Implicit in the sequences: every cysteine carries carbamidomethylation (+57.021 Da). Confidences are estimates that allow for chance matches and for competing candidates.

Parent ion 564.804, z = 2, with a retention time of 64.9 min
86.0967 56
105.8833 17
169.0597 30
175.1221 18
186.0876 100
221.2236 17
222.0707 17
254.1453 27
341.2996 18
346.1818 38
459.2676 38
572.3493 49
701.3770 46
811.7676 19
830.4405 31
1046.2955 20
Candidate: ANIEEILGNR (almost certain)
Modified residues: none
Formula: C47H81N15O17
Theoretical neutral mass: 1127.5935 Da
Share of listed intensity explained: 67%
Backbone bonds with an ion: 6 of 9
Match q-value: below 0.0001
Neutral mass: 1127.593 Da
Matched peaks: 175.1221 = y1, 346.1818 = y3, 459.2676 = y4, 572.3493 = y5, 830.4405 = y7, 186.0876 = b2, 169.0597 = b2-NH3, 86.0967 = immonium L/I

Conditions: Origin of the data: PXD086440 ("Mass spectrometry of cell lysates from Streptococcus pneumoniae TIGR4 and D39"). Species in the dataset: Streptococcus pneumoniae TIGR4 and Streptococcus pneumoniae D39. Sample details: strain: D39; genotype: wild type; material: cell lysate; extract: size-exclusion fractions 4-5, >10 kDa, SDS-PAGE band. Digestion: trypsin. Data acquired on Q Exactive HF.